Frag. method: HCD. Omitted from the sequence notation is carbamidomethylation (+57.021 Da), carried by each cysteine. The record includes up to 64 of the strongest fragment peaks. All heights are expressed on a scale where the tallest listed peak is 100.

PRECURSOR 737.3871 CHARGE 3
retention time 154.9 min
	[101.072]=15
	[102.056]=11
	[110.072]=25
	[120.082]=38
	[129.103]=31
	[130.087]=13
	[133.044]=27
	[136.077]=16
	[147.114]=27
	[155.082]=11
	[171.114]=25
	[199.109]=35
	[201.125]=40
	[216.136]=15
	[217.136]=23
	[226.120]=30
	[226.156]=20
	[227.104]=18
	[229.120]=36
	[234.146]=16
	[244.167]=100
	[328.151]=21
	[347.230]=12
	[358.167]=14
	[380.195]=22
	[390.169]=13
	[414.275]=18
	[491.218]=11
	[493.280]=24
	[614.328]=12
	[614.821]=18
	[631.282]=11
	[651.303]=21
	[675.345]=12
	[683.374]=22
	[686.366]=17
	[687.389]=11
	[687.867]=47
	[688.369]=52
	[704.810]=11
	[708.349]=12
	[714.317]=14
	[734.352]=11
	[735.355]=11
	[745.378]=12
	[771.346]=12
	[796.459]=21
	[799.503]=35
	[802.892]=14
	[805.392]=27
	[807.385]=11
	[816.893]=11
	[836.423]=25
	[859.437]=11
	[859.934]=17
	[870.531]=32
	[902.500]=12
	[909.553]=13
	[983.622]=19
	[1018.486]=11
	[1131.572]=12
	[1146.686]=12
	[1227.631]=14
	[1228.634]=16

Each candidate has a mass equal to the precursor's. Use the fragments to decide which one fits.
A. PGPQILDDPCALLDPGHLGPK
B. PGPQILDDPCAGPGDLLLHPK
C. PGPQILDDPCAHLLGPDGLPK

C = PGPQILDDPCAHLLGPDGLPK. Match counts for b and y ions: 11 for A, 10 for B and 15 for C.

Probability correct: 0.99
Peaks accounted for:
244.167 y2+
688.369 y13++ 13C
687.867 y13++
129.103 y1-H2O+
133.044 immonium C(cam)
147.114 y1+
836.423 b8+
110.072 immonium H
493.280 b5+
683.374 y7+
380.195 b4+
796.459 y8+
651.303 b12++
226.156 y2-H2O+
414.275 y4+
859.934 y16++ 13C
101.072 immonium Q
802.892 y15++
909.553 y9+
130.087 y1-NH3+
745.378 y14++
859.437 y16++
155.082 b2+